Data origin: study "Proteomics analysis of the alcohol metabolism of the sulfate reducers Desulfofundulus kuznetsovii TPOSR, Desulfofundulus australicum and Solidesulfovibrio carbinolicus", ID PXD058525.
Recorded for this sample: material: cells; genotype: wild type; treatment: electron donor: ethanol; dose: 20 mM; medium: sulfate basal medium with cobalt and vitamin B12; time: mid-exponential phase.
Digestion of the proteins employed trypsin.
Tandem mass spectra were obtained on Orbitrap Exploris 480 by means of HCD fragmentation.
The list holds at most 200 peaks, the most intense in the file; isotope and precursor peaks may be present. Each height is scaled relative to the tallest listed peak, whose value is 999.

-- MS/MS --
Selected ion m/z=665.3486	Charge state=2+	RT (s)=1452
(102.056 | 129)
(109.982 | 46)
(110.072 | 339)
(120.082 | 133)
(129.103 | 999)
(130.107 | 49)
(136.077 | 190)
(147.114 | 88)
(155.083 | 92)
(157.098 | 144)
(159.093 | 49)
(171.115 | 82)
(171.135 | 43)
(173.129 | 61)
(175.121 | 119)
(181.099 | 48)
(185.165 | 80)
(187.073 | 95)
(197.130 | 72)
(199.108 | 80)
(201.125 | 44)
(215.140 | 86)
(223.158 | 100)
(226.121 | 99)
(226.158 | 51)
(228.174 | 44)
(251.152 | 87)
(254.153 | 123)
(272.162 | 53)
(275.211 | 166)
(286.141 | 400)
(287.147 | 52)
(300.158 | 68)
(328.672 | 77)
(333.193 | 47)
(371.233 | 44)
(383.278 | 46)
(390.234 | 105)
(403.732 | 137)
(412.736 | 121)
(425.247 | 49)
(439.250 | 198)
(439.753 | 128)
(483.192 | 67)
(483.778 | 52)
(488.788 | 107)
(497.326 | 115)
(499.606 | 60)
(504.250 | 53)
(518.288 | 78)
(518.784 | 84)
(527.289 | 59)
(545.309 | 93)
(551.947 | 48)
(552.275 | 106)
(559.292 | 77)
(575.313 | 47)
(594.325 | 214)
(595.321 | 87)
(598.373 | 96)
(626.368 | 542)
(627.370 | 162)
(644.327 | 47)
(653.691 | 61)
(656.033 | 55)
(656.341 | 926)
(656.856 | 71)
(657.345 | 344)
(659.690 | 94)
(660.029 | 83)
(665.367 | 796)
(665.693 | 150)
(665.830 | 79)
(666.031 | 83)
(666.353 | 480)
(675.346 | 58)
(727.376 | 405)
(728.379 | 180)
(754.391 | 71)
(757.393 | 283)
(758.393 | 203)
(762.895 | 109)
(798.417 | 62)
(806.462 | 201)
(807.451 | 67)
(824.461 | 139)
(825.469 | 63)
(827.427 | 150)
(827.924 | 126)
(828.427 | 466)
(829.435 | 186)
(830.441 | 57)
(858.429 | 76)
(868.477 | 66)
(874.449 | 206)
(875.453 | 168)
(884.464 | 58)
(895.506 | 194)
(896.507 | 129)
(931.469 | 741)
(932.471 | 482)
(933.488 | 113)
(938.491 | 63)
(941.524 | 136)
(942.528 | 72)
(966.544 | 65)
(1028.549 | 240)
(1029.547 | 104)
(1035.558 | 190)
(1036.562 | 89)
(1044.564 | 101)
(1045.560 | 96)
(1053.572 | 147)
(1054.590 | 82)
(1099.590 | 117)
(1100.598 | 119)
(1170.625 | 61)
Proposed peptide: VGEIGFAPPEASR (secure, 99%)
Modifications: none
Formula: C59H92N16O19
Theoretical neutral mass: 1328.6725 Da
Precursor error: +7.7 ppm
Bonds covered: 10 of 12
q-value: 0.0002
Protein: Transcription termination factor Rho (rho, A0A4V0YRD9)
Observed mass: 1328.683 Da
Residues the ladder does not order: V1-G2, A11-S12
Explained peaks:
- 102.056: E immonium
- 120.082: F immonium
- 129.103: a2
- 130.107: a2 iso1
- 157.098: b2
- 175.121: y1
- 286.141: b3
- 287.147: b3 iso1
- 300.158: GEI internal
- 328.672: y6^2+
- 333.193: y3
- 559.292: y5
- 656.341: y6
- 657.345: y6 iso1
- 727.376: y7
- 728.379: y7 iso1
- 868.477: b9
- 874.449: y8
- 875.453: y8 iso1
- 931.469: y9
- 932.471: y9 iso1
- 1044.564: y10
- 1045.560: y10 iso1